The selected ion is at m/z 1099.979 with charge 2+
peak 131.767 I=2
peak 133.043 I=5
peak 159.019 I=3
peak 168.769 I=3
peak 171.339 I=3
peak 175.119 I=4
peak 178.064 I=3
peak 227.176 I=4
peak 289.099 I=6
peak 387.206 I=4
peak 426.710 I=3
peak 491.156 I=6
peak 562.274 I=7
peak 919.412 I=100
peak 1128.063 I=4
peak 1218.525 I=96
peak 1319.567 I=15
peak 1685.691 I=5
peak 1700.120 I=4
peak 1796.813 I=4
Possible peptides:
* ILC[Carbamidomethyl]QSDYTPSDPMELC[Carbamidomethyl]NR - highly likely
Theoretical neutral mass: 2197.9442 Da
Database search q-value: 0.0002
Neutral mass: 2197.943 Da
Order not fixed by the main ion series: Q4-Y7, P9-D11, P12-E14, L15-N17
Ions assigned: 919.412 [y(7)] | 1218.525 [y(10)] | 1319.567 [y(11)] | 562.274 [y(4)] | 491.156 [C[Carbamidomethyl]QSD internal] | 289.099 [C[Carbamidomethyl]Q internal] | 133.043 [imm C(cam)] | 387.206 [b(3)] | 227.176 [b(2)] | 175.119 [y(1)]

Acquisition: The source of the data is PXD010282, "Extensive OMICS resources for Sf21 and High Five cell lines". The study's record names Spodoptera frugiperda and Trichoplusia ni. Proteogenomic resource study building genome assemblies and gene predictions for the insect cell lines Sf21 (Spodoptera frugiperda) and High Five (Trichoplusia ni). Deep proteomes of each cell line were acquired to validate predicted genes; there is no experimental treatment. Experimental condition: strain: High Five; material: cells; extract: tryptic peptides, high pH reversed-phase prefractionated; method: MaxQuant Andromeda peak list, HCD FTMS. The proteins had been digested by trypsin. The software merged each recognised isotope cluster into one peak at charge 1.